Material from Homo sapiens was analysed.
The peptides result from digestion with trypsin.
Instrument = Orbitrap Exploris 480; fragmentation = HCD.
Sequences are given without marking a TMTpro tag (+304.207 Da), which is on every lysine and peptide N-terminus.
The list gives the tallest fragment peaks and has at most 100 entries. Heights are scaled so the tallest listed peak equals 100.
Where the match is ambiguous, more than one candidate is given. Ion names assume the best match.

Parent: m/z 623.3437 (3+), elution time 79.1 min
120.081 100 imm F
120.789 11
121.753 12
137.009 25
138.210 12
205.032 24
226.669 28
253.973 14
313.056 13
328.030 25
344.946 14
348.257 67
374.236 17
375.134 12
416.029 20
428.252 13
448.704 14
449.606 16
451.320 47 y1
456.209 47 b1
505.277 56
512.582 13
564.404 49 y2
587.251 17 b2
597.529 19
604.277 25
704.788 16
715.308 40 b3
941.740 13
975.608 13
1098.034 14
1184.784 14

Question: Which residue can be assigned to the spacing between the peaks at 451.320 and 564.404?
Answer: The gap equals 113.084 and corresponds to leucine or isoleucine (L/I), which has a residue mass of 113.084.

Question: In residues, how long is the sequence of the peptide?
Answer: Its length is 10 residues.

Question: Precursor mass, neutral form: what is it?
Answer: With 1.00728 as the proton mass, (m/z − 1.00728) × 3 = 1867.009 Da.

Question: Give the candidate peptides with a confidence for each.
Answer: C(triox)MQLTDFILK
P(correct): 0.90

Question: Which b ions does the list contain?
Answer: b1, b2 and b3.

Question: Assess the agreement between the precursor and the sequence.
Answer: The calculated m/z comes out at 623.3433, for an error of +0.7 ppm.